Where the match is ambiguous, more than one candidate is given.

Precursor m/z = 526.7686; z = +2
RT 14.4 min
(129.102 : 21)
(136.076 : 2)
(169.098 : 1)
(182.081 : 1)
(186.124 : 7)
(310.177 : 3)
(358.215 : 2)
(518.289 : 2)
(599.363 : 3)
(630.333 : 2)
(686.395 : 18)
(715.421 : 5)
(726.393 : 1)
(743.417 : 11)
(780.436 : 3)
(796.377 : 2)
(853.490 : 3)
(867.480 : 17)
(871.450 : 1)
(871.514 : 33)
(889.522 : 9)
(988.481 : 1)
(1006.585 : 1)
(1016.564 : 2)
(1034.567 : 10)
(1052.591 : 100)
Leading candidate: GKAFRHSSY 90%
Chemical formula: C47H69N15O13 | Theoretical neutral mass: 1051.5199 Da | Precursor error: +2.6 ppm | Matched intensity: 6% | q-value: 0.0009 | Protein: Zinc finger protein 699 (ZNF699, Q32M78) | Location: 565-573 | Protein's organism: Homo sapiens | Order not shown by the fragments: G1-K2, F4-S8
Fragment annotation: 186.124 -> b2, 796.377 -> y6, 136.076 -> immonium Y, 169.098 -> b2-NH3, 182.081 -> y1, 871.450 -> b8
Likely interfering peptide: GKSSRNLKY [z=2] - 310.177 -> y2, 630.333 -> b6, 743.417 -> b7, 780.436 -> y6, 871.514 -> b8

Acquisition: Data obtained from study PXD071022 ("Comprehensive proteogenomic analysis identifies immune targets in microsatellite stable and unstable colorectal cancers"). Organism(s): Homo sapiens. Recorded for this sample: material: primary tumor tissue (colon); clinical group: colorectal adenocarcinoma; extract: HLA class I peptides (W6/32 immunoprecipitation). The peptides went into the measurement without being digested by a protease. The instrument was Orbitrap Ascend.